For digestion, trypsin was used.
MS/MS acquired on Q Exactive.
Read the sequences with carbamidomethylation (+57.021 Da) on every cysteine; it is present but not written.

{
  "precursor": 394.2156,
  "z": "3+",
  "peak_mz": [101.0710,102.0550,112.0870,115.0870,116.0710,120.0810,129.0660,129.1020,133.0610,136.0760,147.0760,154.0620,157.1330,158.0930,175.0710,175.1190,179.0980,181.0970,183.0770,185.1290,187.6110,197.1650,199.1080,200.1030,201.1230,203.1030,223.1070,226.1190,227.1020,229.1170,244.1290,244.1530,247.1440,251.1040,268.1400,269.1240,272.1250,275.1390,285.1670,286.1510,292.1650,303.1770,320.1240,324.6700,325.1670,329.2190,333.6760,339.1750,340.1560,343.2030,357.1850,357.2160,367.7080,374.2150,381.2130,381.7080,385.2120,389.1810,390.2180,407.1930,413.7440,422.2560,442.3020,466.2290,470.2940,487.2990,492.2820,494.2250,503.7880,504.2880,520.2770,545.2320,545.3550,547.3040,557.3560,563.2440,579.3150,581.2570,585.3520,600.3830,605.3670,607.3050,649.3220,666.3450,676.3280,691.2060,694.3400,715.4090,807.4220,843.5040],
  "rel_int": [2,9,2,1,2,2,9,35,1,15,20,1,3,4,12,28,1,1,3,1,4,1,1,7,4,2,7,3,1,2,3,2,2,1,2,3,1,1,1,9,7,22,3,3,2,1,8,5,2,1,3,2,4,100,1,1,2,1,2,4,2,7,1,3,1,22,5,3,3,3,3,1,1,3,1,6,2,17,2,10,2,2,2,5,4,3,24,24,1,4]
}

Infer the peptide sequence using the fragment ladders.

Converting the precursor at m/z 394.2156 (3+) to neutral mass gives 1179.625 Da.

Reading the y ions from the C-terminus, with water plus a proton (19.018) as the start:
y1 175.1190: +156.1012 = R
y2 303.1770: +128.0580 = Q
y3 374.2150: +71.0380 = A
y4 487.2990: +113.0840 = L/I
y5 600.3830: +113.0840 = L/I
y6 715.4090: +115.0260 = D
y7 843.5040: +128.0950 = K
Subtracting the last y ion from MH+: 337.13 = a gap that this step does not resolve

b ladder as read from the N-terminus, with a proton (1.007) as the base:
b2 175.0710: +174.0637 = perhaps S + S
b4 466.2290: +291.1580 = a gap (could be K + Y, in either order)
b5 581.2570: +115.0280 = D
b6 694.3400: +113.0830 = L/I
b7 807.4220: +113.0820 = L/I
MH+ - H2O - last b ion: 355.20 = a gap that this step does not resolve

The complement of y 843.5040 lies 163.06 from b 175.0710: Y

These steps get as far as [174.0637 Da]YKDLLAQR, leaving the gaps open. L is written for L/I.

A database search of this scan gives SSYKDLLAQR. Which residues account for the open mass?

174.0637: SS, 174.064 by calculation
Peptide mass: 1179.625 Da (calculated).

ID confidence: 0.99
Assigned peaks: [(175.1190, "y1"), (303.1770, "y2"), (374.2150, "y3"), (187.6110, "y3++"), (487.2990, "y4"), (244.1530, "y4++"), (600.3830, "y5"), (715.4090, "y6"), (843.5040, "y7"), (422.2560, "y7++"), (503.7880, "y8++"), (547.3040, "y9++"), (175.0710, "b2"), (466.2290, "b4"), (581.2570, "b5"), (694.3400, "b6"), (807.4220, "b7"), (158.0930, "y1-NH3"), (285.1670, "y2-H2O"), (286.1510, "y2-NH3"), (357.1850, "y3-NH3"), (179.0980, "y3-NH3++"), (413.7440, "y7-NH3++"), (320.1240, "b3-H2O"), (563.2440, "b5-H2O"), (676.3280, "b6-H2O"), (147.0760, "a2"), (666.3450, "a6"), (157.1330, "int. LA-CO"), (185.1290, "int. LA"), (200.1030, "int. AQ"), (201.1230, "int. DL-CO"), (223.1070, "int. SY-CO"), (229.1170, "int. DL"), (244.1290, "int. KD"), (251.1040, "int. SY"), (292.1650, "int. YK"), (357.2160, "int. KDL"), (407.1930, "int. YKD"), (470.2940, "int. KDLL"), (494.2250, "int. SYKD"), (520.2770, "int. YKDL"), (101.0710, "imm. Q"), (112.0870, "imm. R-NH3"), (136.0760, "imm. Y"), (504.2880, "y8++ isotope")]